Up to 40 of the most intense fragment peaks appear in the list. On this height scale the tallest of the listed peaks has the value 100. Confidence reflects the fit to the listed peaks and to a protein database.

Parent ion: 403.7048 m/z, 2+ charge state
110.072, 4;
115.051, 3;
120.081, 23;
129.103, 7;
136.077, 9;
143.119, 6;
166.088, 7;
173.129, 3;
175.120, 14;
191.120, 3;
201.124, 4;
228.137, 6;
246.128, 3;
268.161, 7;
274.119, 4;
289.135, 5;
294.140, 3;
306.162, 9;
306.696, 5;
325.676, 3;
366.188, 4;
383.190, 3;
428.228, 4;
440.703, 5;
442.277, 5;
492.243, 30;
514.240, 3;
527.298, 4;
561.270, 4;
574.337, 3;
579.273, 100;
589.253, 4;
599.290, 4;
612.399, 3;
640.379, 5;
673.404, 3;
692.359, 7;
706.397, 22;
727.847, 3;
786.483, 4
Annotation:
* 175.120 = y1
* 306.162 = y2
* 492.243 = y3
* 579.273 = y4
* 692.359 = y5
* 115.051 = b2
* 228.137 = b3
* 289.135 = y2-NH3
* 561.270 = y4-H2O
* 366.188 = y6-H2O^2
* 173.129 = internal-LS-CO
* 201.124 = internal-LS
* 246.128 = internal-SW-CO
* 274.119 = internal-SW
Match: GGLSWMR
Confidence: 99%
PTMs: none; Elemental formula: C35H55N11O9S; Calculated monoisotopic mass: 805.3905 Da; Intensity explained: 56%; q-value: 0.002; From protein: Ketol-acid reductoisomerase (NADP(+)) (ilvC, A0A1M6E5V0); Precursor neutral mass: 805.395 Da; Termini: one end was not made by the enzyme; Order not fixed by the main ion series: none

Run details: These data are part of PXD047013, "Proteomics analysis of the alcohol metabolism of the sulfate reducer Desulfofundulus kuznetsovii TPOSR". Species: Desulfofundulus sp. TPOSR. Sample details: strain: TPOSR (DSM 110707); genome: GCF_011393055.1; material: cells; treatment: methanol (20 mM) as electron donor; time: mid-exponential phase. The protease here was trypsin. MS instrument: Orbitrap Exploris 480 | fragmentation: HCD.